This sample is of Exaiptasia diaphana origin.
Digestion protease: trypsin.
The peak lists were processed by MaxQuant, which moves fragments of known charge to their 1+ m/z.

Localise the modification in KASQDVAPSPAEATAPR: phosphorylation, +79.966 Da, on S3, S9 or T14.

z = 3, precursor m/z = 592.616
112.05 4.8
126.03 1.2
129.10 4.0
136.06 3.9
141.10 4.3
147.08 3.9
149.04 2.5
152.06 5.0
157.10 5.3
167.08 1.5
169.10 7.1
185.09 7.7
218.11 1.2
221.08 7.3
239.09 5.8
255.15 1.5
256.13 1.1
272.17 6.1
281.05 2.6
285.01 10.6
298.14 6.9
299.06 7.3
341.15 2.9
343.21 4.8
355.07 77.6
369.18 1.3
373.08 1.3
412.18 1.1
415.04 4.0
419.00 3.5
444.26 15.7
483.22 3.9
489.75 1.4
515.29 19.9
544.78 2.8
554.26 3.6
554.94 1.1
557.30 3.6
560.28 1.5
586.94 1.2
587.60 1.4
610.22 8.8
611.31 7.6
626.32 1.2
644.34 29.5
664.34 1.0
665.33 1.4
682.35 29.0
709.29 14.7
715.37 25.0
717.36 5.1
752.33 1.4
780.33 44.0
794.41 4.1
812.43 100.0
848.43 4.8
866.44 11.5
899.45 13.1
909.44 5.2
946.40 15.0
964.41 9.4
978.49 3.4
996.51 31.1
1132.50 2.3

The modified site is S3, giving KAS[+79.9663]QDVAPSPAEATAPR. b6 at 709.29, y9 at 899.45 and y10 at 996.51 can be matched with the modification on S3, but not with it on S9. The evidence from y6 at 644.34, y8 at 812.43 and y10 at 996.51 fits S3 and not T14.

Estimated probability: 99%
Marked peaks:
* 141.10 = internal-AP-CO
* 157.10 = internal-PS-CO
* 167.08 = internal-PS-H2O
* 169.10 = internal-AP
* 185.09 = internal-PS
* 239.09 = b4-H2O²⁺
* 255.15 = y2-NH3
* 256.13 = internal-APS
* 272.17 = y2
* 298.14 = internal-PAE
* 343.21 = y3
* 369.18 = internal-PAEA
* 444.26 = y4
* 489.75 = y10-H2O²⁺
* 515.29 = y5
* 586.94 = p-NH3³⁺
* 610.22 = b5
* 611.31 = b6-H3PO4
* 626.32 = y6-H2O
* 644.34 = y6
* 682.35 = b7-H3PO4
* 709.29 = b6
* 715.37 = y7
* 752.33 = a7
* 780.33 = b7
* 794.41 = y8-H2O
* 812.43 = y8
* 866.44 = b9-H3PO4
* 899.45 = y9
* 946.40 = b9-H2O
* 964.41 = b9
* 978.49 = y10-H2O
* 996.51 = y10
* 1132.50 = b11